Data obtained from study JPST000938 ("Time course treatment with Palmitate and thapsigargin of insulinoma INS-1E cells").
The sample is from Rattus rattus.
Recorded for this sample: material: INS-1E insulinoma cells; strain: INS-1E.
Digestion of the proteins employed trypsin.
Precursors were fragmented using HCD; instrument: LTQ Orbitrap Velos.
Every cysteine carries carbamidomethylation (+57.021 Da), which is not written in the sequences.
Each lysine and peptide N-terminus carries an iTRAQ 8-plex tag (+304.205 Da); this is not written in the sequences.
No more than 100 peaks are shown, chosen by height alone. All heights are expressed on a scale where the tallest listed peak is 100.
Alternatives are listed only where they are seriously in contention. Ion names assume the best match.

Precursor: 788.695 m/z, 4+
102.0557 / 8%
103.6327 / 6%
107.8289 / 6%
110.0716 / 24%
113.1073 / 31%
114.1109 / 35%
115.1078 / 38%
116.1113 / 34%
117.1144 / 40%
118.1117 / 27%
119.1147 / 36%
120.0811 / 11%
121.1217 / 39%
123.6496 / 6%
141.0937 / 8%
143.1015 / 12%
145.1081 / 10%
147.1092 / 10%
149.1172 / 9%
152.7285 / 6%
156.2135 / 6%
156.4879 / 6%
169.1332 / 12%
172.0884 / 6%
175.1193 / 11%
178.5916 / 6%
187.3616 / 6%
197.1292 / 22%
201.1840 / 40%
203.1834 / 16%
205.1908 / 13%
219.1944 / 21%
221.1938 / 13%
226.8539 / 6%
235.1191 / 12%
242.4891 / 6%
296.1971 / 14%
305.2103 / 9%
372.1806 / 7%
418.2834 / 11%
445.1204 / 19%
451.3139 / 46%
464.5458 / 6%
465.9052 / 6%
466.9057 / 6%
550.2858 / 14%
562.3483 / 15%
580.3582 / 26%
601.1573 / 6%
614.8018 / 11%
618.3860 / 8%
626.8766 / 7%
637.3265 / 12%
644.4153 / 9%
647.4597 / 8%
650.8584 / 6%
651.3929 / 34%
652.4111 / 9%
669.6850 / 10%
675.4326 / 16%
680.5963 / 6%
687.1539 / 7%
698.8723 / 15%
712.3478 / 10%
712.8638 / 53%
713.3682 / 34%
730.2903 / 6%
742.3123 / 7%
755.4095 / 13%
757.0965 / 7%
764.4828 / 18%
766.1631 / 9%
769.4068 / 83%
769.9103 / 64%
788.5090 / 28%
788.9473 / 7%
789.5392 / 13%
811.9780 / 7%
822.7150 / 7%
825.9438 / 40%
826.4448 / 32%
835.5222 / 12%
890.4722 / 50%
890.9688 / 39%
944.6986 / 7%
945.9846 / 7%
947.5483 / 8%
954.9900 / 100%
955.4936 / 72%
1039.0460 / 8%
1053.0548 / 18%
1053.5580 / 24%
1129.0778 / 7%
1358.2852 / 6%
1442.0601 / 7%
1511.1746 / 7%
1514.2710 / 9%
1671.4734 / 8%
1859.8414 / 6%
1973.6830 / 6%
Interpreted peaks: y1 at 451.3139, y2 at 580.3582, y3 at 651.3929, y4 at 764.4828, y5 at 835.5222, b6²⁺ at 550.2858, b7²⁺ at 614.8018, b9²⁺ at 712.8638, b10²⁺ at 769.4068, b11²⁺ at 825.9438, b12²⁺ at 890.4722, b13²⁺ at 954.9900, b15²⁺ at 1053.0548, y2-H2O at 562.3483, b13-H2O²⁺ at 945.9846, PV-CO internal at 169.1332, PV internal at 197.1292, HP internal at 235.1191, PVV internal at 296.1971, LEE internal at 372.1806, imm. E at 102.0557, imm. H at 110.0716, cleaved tag at 305.2103, reporter ion at 113.1073, reporter ion at 114.1109, reporter ion at 115.1078, reporter ion at 116.1113, reporter ion at 117.1144, reporter ion at 118.1117, reporter ion at 119.1147, reporter ion at 121.1217, b9²⁺ iso1 at 713.3682, b10²⁺ iso1 at 769.9103, b11²⁺ iso1 at 826.4448, b12²⁺ iso1 at 890.9688, b13²⁺ iso1 at 955.4936, b15²⁺ iso1 at 1053.5580
Candidate: AW[Dioxidation]RHPDEPVLLEEPVVLALAEK (prob. 0.85)
Chemical formula: C130[13C]14H231N35[15N]2O41
Matched intensity: 66%
Protein: Aldo-keto reductase family 1 member A1 (Akr1a1, P51635)
Location: 219-240